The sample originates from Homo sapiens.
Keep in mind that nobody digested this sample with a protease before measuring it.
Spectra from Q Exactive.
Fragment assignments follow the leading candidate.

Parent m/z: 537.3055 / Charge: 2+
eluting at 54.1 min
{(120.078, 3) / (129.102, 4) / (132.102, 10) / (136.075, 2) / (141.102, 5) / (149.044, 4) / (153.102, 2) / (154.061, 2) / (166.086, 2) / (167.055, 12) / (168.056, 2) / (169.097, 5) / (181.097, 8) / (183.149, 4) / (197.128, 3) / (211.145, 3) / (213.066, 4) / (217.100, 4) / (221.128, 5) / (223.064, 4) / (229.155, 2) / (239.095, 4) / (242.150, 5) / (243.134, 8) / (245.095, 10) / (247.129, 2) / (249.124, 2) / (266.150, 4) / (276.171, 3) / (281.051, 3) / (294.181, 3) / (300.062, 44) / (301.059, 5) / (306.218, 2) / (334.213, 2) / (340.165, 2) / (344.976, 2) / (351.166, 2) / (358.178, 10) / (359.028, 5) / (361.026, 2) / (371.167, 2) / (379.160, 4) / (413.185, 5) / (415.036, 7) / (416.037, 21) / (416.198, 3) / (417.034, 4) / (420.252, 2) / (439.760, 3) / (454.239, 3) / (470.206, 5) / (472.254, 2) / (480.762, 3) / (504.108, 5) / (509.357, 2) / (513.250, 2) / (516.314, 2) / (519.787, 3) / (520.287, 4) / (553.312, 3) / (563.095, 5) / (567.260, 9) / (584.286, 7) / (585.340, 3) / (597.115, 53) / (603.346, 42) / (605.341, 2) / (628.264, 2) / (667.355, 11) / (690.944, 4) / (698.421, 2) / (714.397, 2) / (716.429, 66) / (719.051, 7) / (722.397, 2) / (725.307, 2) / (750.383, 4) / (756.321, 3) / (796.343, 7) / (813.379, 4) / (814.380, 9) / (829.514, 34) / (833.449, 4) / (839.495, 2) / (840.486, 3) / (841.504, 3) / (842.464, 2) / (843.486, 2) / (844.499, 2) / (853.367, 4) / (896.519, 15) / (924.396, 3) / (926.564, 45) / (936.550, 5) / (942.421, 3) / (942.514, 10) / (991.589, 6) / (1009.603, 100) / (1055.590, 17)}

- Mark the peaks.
  - 132.102: y1 +L
- 247.129: y2 +D
- 516.314: y4 +RL
- 603.346: y5 +S
- 716.429: y6 +L
- 829.514: y7 +L
- 926.564: y8 +P
- 245.095: b2 +M(ox)P
- 358.178: b3 +L
- 714.397: b6 +LSR
- 942.514: b8 +LD
- 585.340: y5-H2O
- 698.421: y6-H2O
- 181.097: b2-CH4SO
- 294.181: b3-CH4SO
- 340.165: b3-H2O
- 217.100: a2
- 472.254: internal SRLD

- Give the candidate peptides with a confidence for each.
  M(ox)PLLSRLDL
Match confidence: very high, 99%

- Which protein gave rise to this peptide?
  Lysine-specific demethylase 2A (KDM2A, Q9Y2K7), residues 1063 to 1071.

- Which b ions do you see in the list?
  b2, b3, b6 and b8.